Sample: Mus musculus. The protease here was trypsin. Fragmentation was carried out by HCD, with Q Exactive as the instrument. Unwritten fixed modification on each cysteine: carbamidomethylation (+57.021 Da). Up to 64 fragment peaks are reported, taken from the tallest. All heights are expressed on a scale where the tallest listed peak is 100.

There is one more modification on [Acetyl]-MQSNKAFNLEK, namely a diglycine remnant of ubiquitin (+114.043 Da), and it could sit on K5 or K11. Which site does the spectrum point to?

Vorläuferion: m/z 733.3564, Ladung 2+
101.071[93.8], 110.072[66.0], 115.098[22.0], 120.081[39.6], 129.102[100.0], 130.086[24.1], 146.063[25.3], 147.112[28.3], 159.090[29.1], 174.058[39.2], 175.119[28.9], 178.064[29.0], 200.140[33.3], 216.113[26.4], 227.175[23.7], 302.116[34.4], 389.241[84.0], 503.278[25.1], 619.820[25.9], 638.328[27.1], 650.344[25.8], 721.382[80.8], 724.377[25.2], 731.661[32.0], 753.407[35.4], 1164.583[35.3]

The peptide is [Acetyl]-MQSNK[GG]AFNLEK, with the modification on K5. For y1 at 147.112, y3 at 389.241 and y6 at 721.382, K5 gives a match and placement on K11 gives none.

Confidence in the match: secure, 99%
Labelled peaks:
- 101.071: immonium Q
- 120.081: immonium F
- 129.102: y1-H2O
- 130.086: y1-NH3
- 146.063: a1
- 147.112: y1
- 174.058: b1
- 302.116: b2
- 389.241: y3
- 503.278: y4
- 638.328: y10-NH3++
- 650.344: y5
- 721.382: y6
- 1164.583: y9